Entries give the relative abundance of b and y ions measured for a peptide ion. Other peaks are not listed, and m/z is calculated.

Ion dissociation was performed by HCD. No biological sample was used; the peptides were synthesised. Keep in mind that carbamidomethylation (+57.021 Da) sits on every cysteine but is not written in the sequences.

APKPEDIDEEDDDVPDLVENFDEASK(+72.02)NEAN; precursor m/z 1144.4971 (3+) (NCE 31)
133.061 / 534 y_1,
169.097 / 198 b_2,
204.098 / 384 y_2,
297.192 / 225 b_3,
333.140 / 98 y_3,
376.203 / 14 b_7 2+,
403.188 / 31 y_7 2+,
433.716 / 50 b_8 2+,
447.183 / 80 y_4,
498.238 / 18 b_9 2+,
523.287 / 22 b_5,
562.759 / 49 b_10 2+,
620.272 / 133 b_11 2+,
638.314 / 122 b_6,
647.299 / 100 y_5,
677.786 / 248 b_12 2+,
734.332 / 72 y_6,
735.299 / 999 b_13 2+,
751.398 / 203 b_7,
769.834 / 19 y_13 2+,
784.834 / 273 b_14 2+,
805.369 / 149 y_7,
833.360 / 30 b_15 2+,
866.425 / 106 b_8,
890.873 / 81 b_16 2+,
932.416 / 70 y_16 2+,
934.411 / 32 y_8,
947.415 / 145 b_17 2+,
995.468 / 78 b_9,
996.950 / 54 b_18 2+,
1049.438 / 12 y_9,
1124.511 / 165 b_10,
1192.027 / 9 b_21 2+,
1196.507 / 35 y_10,
1239.538 / 121 b_11,
1310.550 / 68 y_11,
1349.580 / 28 b_24 2+,
1393.096 / 30 b_25 2+,
1439.592 / 9 y_12,
1469.591 / 223 b_13,
1550.175 / 34 b_27 2+,
1568.660 / 244 b_14,
1614.697 / 20 b_28 2+,
1650.215 / 7 b_29 2+,
1863.824 / 115 y_16

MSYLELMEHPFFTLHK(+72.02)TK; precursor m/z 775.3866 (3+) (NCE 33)
147.113 / 176 y_1,
219.080 / 285 b_2,
248.160 / 124 y_2,
382.143 / 236 b_3,
448.277 / 244 y_3,
585.336 / 254 y_4,
595.832 / 113 y_9 2+,
664.362 / 84 y_10 2+,
698.420 / 69 y_5,
794.403 / 93 y_12 2+,
799.467 / 113 y_6,
850.945 / 130 y_13 2+,
915.466 / 233 y_14 2+,
972.008 / 245 y_15 2+,
1053.540 / 130 y_16 2+,
1093.604 / 118 y_8,
1097.056 / 147 y_17 2+,
1190.657 / 999 y_9,
1327.716 / 167 y_10,
1456.758 / 98 y_11

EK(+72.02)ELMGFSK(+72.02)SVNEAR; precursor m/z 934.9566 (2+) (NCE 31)
175.119 / 514 y_1,
246.156 / 217 y_2,
330.166 / 546 b_2,
438.233 / 50 y_7 2+,
459.209 / 674 b_3,
489.242 / 368 y_4,
555.283 / 105 y_9 2+,
572.293 / 229 b_4,
588.310 / 172 y_5,
641.305 / 52 b_10 2+,
649.314 / 20 y_11 2+,
675.342 / 466 y_6,
760.355 / 75 b_6,
870.435 / 215 y_14 2+,
875.458 / 135 y_7,
907.423 / 34 b_7,
962.490 / 516 y_8,
1109.559 / 152 y_9,
1166.580 / 999 y_10,
1194.571 / 12 b_9,
1281.603 / 28 b_10,
1297.620 / 658 y_11,
1380.672 / 12 b_11,
1410.705 / 149 y_12,
1494.714 / 9 b_12,
1539.747 / 180 y_13

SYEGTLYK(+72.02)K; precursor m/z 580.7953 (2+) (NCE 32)
147.113 / 656 y_1,
251.103 / 999 b_2,
312.192 / 29 y_4 2+,
347.229 / 694 y_2,
380.145 / 159 b_3,
437.167 / 42 b_4,
510.292 / 729 y_3,
537.279 / 104 y_8 2+,
623.376 / 250 y_4,
724.424 / 75 y_5,
781.445 / 721 y_6,
910.488 / 908 y_7,
1014.478 / 36 b_8,
1073.551 / 20 y_8

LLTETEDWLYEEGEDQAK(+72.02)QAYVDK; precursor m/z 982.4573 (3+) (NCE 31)
147.113 / 578 y_1,
227.175 / 331 b_2,
262.140 / 999 y_2,
328.223 / 72 b_3,
361.208 / 627 y_3,
457.266 / 26 b_4,
524.271 / 763 y_4,
558.313 / 36 b_5,
595.309 / 592 y_5,
687.356 / 86 b_6,
723.367 / 420 y_6,
802.383 / 190 b_7,
923.483 / 339 y_7,
988.462 / 309 b_8,
994.520 / 407 y_8,
1101.546 / 246 b_9,
1122.579 / 119 y_9,
1237.606 / 15 y_10,
1423.670 / 137 y_12,
1552.713 / 145 y_13,
1681.755 / 11 y_14,
1708.759 / 43 b_14

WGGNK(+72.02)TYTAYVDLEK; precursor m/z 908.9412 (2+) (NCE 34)
147.113 / 445 y_1,
244.108 / 287 b_2,
276.155 / 387 y_2,
301.130 / 280 b_3,
389.239 / 576 y_3,
415.172 / 367 b_4,
504.266 / 999 y_4,
603.335 / 591 y_5,
615.289 / 259 b_5,
716.336 / 37 b_6,
766.398 / 681 y_6,
837.435 / 639 y_7,
879.400 / 27 b_7,
938.483 / 800 y_8,
980.447 / 28 b_8,
1051.484 / 77 b_9,
1101.546 / 941 y_9,
1202.594 / 932 y_10,
1214.548 / 55 b_10,
1402.710 / 142 y_11,
1516.753 / 55 y_12,
1573.774 / 56 y_13,
1630.796 / 140 y_14

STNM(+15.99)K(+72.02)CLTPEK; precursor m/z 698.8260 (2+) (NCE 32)
147.113 / 243 y_1,
189.087 / 119 b_2,
276.155 / 71 y_2,
303.130 / 45 b_3,
373.208 / 999 y_3,
450.165 / 69 b_4,
474.256 / 237 y_4,
512.726 / 6 b_8 2+,
587.340 / 79 y_5,
650.281 / 36 b_5,
810.312 / 2 b_6,
947.487 / 3 y_7

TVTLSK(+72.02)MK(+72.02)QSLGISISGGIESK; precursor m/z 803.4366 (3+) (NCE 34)
147.113 / 999 y_1,
201.123 / 409 b_2,
234.145 / 479 y_2,
302.171 / 691 b_3,
363.187 / 917 y_3,
476.271 / 348 y_4,
502.287 / 911 b_5,
533.293 / 656 y_5,
702.403 / 468 b_6,
1418.756 / 261 b_12

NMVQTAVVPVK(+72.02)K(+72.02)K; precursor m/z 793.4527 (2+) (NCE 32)
147.113 / 96 y_1,
246.091 / 717 b_2,
345.159 / 529 b_3,
347.229 / 192 y_2,
547.345 / 113 y_3,
574.265 / 54 b_5,
621.377 / 14 y_10 2+,
646.413 / 14 y_4,
670.911 / 11 y_11 2+,
743.466 / 999 y_5,
842.535 / 147 y_6,
941.603 / 121 y_7,
1012.640 / 141 y_8,
1113.688 / 279 y_9,
1241.746 / 81 y_10,
1340.815 / 39 y_11

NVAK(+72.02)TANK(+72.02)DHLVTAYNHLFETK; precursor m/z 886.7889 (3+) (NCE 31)
147.113 / 104 y_1,
214.119 / 999 b_2,
243.140 / 24 b_4 2+,
248.160 / 198 y_2,
285.156 / 410 b_3,
329.182 / 63 b_6 2+,
377.203 / 82 y_3,
386.203 / 41 b_7 2+,
485.272 / 51 b_4,
486.261 / 20 b_8 2+,
524.271 / 236 y_4,
586.320 / 22 b_5,
637.356 / 159 y_5,
657.357 / 7 b_6,
771.400 / 27 b_7,
786.912 / 43 y_13 2+,
844.426 / 46 y_14 2+,
888.457 / 586 y_7,
944.484 / 87 y_15 2+,
971.516 / 6 b_8,
1001.505 / 188 y_16 2+,
1011.506 / 51 b_17 2+,
1037.024 / 150 y_17 2+,
1051.521 / 114 y_8,
1087.547 / 338 y_18 2+,
1122.558 / 53 y_9,
1141.582 / 8 b_19 2+,
1187.605 / 261 y_19 2+,
1206.103 / 19 b_20 2+,
1223.124 / 356 y_20 2+,
1223.601 / 802 b_10,
1223.605 / 802 y_10,
1272.658 / 18 y_21 2+,
1322.674 / 131 y_11,
1435.754 / 17 b_12,
1435.758 / 17 y_12,
1572.817 / 12 y_13,
1687.844 / 45 y_14

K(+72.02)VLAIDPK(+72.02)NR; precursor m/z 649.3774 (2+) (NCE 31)
175.119 / 845 y_1,
300.192 / 682 b_2,
407.725 / 43 y_6 2+,
413.276 / 263 b_3,
443.243 / 145 y_7 2+,
484.313 / 64 b_4,
489.278 / 108 y_3,
586.331 / 999 y_4,
701.358 / 119 y_5,
814.442 / 166 y_6,
885.479 / 243 y_7,
998.563 / 511 y_8